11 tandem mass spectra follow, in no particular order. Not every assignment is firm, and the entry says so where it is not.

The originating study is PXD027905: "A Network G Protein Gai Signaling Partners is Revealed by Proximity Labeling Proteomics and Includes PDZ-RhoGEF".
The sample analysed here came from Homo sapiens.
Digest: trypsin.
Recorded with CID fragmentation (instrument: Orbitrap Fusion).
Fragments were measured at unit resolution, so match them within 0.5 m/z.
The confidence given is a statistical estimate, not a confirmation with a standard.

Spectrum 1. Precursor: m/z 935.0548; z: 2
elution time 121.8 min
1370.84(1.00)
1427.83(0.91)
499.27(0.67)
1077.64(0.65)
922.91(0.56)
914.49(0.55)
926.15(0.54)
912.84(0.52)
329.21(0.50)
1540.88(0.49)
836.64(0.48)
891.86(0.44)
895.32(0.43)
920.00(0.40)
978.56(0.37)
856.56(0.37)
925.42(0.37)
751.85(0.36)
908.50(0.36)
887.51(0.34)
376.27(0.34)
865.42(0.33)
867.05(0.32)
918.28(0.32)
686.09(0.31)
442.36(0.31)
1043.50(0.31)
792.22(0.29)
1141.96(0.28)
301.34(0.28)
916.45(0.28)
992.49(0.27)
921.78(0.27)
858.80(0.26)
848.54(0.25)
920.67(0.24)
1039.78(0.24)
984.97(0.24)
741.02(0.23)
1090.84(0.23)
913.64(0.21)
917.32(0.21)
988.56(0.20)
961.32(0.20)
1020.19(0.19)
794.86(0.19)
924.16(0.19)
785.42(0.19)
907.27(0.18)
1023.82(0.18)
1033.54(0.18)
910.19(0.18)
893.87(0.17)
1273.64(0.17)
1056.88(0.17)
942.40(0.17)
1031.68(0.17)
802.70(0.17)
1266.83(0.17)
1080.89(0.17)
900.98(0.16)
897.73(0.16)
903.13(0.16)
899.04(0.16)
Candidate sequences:
1. (tmt)-VIGPPVVLNC(cam)SQK(tmt) (confidence 99%)
Annotated peaks:
y10	1370.84
y11	1427.83
b3	499.27
y7	1077.64
prec-H2O 2+	926.15
b1	329.21
y12	1540.88
y6	978.56
y1	376.27
y5	865.42
y10 2+	686.09
b2	442.36
a1	301.34
y5-NH3	848.54
y9	1273.64

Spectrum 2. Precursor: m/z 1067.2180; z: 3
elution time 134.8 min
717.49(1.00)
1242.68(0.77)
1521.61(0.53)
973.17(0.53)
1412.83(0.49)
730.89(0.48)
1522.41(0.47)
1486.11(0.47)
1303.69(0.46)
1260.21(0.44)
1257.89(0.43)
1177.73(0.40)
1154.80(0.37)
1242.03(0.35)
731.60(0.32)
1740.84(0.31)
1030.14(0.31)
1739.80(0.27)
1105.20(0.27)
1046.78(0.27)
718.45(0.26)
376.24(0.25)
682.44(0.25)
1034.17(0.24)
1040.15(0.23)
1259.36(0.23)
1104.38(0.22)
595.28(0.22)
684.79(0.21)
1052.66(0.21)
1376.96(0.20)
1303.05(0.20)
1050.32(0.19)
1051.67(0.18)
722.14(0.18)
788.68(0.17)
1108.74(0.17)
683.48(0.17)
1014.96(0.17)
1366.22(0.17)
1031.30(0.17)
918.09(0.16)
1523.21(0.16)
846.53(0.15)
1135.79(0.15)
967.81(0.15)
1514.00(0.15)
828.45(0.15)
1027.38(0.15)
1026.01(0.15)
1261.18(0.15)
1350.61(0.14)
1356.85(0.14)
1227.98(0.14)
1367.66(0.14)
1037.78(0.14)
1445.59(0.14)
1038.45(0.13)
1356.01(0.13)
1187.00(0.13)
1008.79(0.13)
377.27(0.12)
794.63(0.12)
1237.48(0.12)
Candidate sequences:
1. (tmt)-FAFSPLSEEEEEDEQK(tmt)EPMLK(tmt) (confidence 99%)
Annotated peaks:
y4	717.49
y12-H2O 2+	973.17
y8 2+	730.89
b16 2+	1177.73
y15 2+	1154.80
b17 2+	1242.03
b13 13C	1740.84
b13	1739.80
y13 2+	1046.78
y4 13C	718.45
y1	376.24
b4	682.44
b3	595.28
y19 2+	1376.96
y18 2+	1303.05
y9 2+	788.68
b8	1108.74
y5	846.53
y5-H2O	828.45
y19-H2O 2+	1367.66
y13-H2O 2+	1037.78
b19 2+	1356.01
b9	1237.48

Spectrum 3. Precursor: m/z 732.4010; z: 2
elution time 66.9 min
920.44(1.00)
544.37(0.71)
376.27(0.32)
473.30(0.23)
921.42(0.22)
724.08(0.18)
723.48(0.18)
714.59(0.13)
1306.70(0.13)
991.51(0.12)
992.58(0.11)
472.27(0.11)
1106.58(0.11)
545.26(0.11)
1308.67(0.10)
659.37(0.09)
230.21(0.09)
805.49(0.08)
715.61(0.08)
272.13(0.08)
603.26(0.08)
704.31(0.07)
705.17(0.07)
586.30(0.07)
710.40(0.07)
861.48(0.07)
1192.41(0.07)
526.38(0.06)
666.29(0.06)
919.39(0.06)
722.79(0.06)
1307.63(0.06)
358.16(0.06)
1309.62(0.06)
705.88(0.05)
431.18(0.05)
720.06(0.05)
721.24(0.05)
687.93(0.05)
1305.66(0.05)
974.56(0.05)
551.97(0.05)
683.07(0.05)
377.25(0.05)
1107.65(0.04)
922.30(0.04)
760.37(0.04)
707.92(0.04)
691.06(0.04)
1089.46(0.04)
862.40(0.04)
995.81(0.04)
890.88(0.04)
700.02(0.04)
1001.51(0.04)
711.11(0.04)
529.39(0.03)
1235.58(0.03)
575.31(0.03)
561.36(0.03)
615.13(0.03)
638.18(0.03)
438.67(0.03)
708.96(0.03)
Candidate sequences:
1. (tmt)-QNMTTDAPK(tmt) (confidence 99%)
Annotated peaks:
b6	920.44
y3	544.37
y1	376.27
y2	473.30
b6 13C	921.42
prec-H2O 2+	723.48
b7	991.51
y7	992.58
b2	472.27
y8	1106.58
y3 13C	545.26
y4	659.37
b5	805.49
b3	603.26
b4	704.31
b3-NH3	586.30
y6	861.48
y3-H2O	526.38
b1	358.16
y1 13C	377.25
y8 13C	1107.65
y5	760.37
y8-NH3	1089.46
y6 13C	862.40
a3	575.31

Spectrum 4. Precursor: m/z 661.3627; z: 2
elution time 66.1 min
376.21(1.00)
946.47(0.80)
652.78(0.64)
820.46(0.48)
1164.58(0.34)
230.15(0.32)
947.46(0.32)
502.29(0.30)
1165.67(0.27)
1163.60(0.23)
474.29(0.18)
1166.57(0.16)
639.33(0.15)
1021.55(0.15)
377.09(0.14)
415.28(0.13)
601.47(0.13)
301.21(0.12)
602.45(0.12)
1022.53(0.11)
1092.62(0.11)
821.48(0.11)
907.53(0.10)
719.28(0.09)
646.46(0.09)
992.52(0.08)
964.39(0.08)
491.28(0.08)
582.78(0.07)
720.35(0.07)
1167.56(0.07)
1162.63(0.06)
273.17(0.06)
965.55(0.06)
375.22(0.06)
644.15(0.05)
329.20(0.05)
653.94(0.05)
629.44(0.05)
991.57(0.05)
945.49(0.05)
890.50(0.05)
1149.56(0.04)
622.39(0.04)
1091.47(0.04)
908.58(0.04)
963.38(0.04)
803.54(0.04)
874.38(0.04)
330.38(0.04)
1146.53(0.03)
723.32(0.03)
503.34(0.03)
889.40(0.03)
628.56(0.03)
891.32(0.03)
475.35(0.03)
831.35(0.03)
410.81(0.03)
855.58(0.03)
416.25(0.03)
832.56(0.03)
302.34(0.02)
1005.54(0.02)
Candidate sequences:
1. (tmt)-ANSPTMDK(tmt) (confidence 99%)
Annotated peaks:
y1	376.21
b7	946.47
prec-H2O 2+	652.78
y5	820.46
b7 13C	947.46
b3	502.29
a3 or y2-NH3	474.29
y7	1021.55
y1 13C	377.09
b2	415.28
b1	301.21
y7 13C	1022.53
y5 13C	821.48
y6	907.53
y2	491.28
a1	273.17
y6-NH3	890.50
y3	622.39
y6 13C	908.58
y4	723.32
b3 13C	503.34
y6-H2O	889.40
y6-NH3 13C	891.32
b6	831.35
y5 2+	410.81
b2 13C	416.25

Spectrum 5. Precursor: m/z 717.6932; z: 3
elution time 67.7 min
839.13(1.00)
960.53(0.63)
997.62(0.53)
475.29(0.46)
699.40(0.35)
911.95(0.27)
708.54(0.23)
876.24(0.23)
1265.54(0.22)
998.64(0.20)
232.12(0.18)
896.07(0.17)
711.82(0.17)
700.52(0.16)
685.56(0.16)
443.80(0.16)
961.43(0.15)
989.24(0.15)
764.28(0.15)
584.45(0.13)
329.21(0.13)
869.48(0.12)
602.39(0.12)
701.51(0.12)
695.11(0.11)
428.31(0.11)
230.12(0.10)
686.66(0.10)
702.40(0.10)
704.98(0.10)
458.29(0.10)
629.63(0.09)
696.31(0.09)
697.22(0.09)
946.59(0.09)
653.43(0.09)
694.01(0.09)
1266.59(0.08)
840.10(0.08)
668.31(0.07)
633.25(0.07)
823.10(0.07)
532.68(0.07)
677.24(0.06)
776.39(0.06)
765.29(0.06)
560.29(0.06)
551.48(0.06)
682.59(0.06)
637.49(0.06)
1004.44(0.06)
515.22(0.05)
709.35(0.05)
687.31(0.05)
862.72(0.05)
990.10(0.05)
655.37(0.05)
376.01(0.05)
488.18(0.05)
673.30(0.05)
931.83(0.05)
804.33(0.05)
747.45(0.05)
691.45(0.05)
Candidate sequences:
1. (tmt)-VVSSQRPFQESSDNEGR (confidence 99%)
Annotated peaks:
b13 2+	839.13
b15 2+	960.53
y4	475.29
y16 2+	911.95
y11	1265.54
y2	232.12
b14 2+	896.07
b10-H2O 2+	685.56
b6 2+	443.80
b16 2+	989.24
y7	764.28
b1	329.21
b6-NH3	869.48
b4	602.39
b2	428.31
y11 13C	1266.59
y11 2+	633.25
y6	677.24
y7 13C	765.29
y9-NH3	1004.44
b3	515.22

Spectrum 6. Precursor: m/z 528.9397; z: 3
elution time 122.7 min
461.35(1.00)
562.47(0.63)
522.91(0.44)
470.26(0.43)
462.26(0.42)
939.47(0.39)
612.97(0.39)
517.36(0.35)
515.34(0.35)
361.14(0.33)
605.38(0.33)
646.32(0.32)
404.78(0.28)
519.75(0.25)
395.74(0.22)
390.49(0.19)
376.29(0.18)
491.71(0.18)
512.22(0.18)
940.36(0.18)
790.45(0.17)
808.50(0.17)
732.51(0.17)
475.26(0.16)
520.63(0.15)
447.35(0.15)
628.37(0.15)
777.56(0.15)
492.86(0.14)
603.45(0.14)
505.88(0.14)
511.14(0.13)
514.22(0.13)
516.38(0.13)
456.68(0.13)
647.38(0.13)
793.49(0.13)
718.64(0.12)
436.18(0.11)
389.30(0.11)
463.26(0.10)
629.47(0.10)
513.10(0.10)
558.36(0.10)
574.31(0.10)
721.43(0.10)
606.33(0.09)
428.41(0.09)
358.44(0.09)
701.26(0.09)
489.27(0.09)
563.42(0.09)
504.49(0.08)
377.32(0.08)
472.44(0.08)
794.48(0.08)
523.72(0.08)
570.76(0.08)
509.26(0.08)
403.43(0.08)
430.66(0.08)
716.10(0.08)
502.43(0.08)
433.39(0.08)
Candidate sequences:
1. (tmt)-EAQYSMLATWR (confidence 99%)
Annotated peaks:
b6-H2O 2+	461.35
b8 2+	562.47
prec-H2O 3+	522.91
b6 2+	470.26
b6	939.47
b9 2+	612.97
y2	361.14
y5	646.32
b5 2+	404.78
b6 13C	940.36
b5	808.50
y6	777.56
y8 2+	514.22
y5 13C	647.38
y6 2+	389.30
b3	558.36
b4	721.43

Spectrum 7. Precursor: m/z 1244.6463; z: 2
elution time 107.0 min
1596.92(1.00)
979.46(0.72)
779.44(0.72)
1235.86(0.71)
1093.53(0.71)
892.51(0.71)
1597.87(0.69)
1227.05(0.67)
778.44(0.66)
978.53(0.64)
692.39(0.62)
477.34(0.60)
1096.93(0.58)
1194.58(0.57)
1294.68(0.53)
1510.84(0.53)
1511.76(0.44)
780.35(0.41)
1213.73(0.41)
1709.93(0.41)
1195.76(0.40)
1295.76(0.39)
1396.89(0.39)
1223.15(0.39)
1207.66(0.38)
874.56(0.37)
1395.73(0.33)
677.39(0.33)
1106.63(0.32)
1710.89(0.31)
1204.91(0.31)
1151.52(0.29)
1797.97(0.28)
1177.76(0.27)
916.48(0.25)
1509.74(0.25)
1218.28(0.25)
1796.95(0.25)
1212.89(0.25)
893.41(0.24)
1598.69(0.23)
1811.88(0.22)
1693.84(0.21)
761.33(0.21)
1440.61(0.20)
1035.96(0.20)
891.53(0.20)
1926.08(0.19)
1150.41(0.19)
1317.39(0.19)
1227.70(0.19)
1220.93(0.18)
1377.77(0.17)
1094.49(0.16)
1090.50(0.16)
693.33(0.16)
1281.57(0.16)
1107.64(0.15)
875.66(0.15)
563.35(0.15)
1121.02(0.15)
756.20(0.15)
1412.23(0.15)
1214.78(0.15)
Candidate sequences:
1. (tmt)-TTMESISNTSTQSLTAETK(tmt) (confidence 99%)
Annotated peaks:
y13	1596.92
b7	979.46
b5	779.44
prec-H2O 2+	1235.86
b8	1093.53
b6	892.51
y13 13C	1597.87
y5	778.44
y7	978.53
b4	692.39
y2	477.34
b9	1194.58
y10	1294.68
b12	1510.84
b12 13C	1511.76
b5 13C	780.35
y14	1709.93
b9 13C	1195.76
y10 13C	1295.76
y9	1207.66
b6-H2O or y6-NH3	874.56
y11	1395.73
y4	677.39
y8	1106.63
y15 13C	1797.97
y12	1509.74
y15	1796.95
b6 13C	893.41
b15	1811.88
b14-NH3	1693.84
b5-H2O	761.33
y6	891.53
y16	1926.08
y11-H2O	1377.77
b8 13C	1094.49
b4 13C	693.33
b10	1281.57
y8 13C	1107.64
b3	563.35

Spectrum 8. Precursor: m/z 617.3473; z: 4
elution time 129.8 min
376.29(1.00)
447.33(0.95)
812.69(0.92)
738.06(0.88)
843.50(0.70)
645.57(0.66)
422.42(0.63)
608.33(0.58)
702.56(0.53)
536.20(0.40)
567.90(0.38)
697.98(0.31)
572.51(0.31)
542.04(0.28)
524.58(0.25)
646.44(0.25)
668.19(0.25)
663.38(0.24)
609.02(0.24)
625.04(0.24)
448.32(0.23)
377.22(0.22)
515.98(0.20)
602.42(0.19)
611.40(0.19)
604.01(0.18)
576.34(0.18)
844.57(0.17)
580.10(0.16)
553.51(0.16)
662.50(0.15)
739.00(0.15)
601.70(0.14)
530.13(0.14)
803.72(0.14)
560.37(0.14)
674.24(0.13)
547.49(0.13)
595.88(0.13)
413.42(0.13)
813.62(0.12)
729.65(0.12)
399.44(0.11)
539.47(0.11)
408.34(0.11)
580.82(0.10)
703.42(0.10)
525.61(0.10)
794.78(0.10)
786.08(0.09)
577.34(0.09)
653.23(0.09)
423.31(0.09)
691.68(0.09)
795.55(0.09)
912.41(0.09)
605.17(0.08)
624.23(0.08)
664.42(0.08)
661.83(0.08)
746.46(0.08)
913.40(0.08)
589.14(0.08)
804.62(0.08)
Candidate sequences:
1. (tmt)-SLSQPTPPPMPILSQSEAK(tmt) (confidence 90%)
Annotated peaks:
y1	376.29
y2	447.33
y13 2+	812.69
b6	843.50
b9 2+	567.90
y4	663.38
y2 13C	448.32
y1 13C	377.22
y3	576.34
b6 13C	844.57
y3 13C	577.34
y4 13C	664.42

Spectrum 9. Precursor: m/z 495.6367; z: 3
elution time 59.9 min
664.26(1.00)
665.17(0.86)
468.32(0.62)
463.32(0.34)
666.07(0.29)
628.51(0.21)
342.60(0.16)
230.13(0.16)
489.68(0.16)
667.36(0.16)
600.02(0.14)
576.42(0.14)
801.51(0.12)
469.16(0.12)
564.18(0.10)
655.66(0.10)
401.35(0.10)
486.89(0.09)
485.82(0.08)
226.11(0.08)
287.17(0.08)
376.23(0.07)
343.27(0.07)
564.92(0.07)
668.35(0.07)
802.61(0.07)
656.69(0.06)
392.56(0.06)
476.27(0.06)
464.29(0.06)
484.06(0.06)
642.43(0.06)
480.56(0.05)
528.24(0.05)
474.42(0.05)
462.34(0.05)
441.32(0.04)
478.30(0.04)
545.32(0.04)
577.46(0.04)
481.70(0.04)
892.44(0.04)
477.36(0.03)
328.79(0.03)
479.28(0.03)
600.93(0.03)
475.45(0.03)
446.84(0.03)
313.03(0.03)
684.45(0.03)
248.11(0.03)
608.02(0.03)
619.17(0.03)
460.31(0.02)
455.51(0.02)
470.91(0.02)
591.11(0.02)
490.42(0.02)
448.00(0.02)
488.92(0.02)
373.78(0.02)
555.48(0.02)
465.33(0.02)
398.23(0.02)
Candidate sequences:
1. (tmt)-GPGSRPQISK(tmt) (confidence 99%)
Annotated peaks:
y2	463.32
b5 2+	342.60
prec-H2O 3+	489.68
b5-NH3	667.36
y9 2+	600.02
y3	576.42
y5	801.51
y5 2+	401.35
b1	287.17
y1	376.23
b5-NH3 13C	668.35
y5 13C	802.61
y2 13C	464.29
b4	528.24
b3	441.32
y3 13C	577.46
b5	684.45

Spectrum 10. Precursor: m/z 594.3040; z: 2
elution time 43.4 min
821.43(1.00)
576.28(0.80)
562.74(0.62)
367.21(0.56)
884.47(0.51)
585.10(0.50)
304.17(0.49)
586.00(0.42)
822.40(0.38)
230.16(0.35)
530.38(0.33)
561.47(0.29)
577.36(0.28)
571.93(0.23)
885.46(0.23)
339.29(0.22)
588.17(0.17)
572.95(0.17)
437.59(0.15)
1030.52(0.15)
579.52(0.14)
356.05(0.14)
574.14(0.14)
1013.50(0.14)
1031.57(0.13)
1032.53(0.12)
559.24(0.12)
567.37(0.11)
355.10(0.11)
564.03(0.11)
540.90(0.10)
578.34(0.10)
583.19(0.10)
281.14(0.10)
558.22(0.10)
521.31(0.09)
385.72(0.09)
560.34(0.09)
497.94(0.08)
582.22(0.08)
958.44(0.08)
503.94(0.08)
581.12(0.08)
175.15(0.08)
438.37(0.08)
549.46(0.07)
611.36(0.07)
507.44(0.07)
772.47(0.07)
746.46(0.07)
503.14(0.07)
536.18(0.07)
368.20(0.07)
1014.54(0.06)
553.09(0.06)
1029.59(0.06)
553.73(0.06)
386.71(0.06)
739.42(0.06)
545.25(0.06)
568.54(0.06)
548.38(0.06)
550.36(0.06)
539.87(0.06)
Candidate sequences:
1. (tmt)-HPFSGEER (confidence 90%)
Annotated peaks:
y7	821.43
b1	367.21
b6	884.47
prec-H2O 2+	585.10
y2	304.17
y7 13C	822.40
b6 13C	885.46
a1	339.29
b7	1013.50
y5-H2O	559.24
y1	175.15
b3	611.36
b1 13C	368.20
b7 13C	1014.54

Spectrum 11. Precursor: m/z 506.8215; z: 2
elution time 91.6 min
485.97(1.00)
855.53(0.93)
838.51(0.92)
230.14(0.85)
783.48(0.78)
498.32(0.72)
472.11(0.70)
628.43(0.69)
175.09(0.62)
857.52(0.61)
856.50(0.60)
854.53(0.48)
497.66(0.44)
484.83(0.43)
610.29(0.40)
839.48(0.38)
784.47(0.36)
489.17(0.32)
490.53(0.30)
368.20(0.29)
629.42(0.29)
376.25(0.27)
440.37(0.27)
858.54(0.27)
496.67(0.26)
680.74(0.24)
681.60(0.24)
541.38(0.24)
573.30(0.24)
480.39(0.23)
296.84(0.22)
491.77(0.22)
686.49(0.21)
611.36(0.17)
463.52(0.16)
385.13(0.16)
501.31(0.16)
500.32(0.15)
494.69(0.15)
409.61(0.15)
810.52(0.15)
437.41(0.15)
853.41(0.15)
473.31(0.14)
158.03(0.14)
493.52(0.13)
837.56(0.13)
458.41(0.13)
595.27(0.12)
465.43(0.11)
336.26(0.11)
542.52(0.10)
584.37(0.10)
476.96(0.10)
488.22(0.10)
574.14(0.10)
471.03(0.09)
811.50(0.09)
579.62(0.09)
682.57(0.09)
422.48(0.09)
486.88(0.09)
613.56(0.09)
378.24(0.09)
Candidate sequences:
1. (tmt)-PLTSPLR (confidence 75%)
Annotated peaks:
b6	838.51
y4	472.11
b4	628.43
y1	175.09
prec-H2O 2+	497.66
b6 13C	839.48
y3-NH3	368.20
b4 13C	629.42
b2	440.37
b3	541.38
y5	573.30
y6	686.49
y3	385.13
y4 13C	473.31
b3 13C	542.52
y5 13C	574.14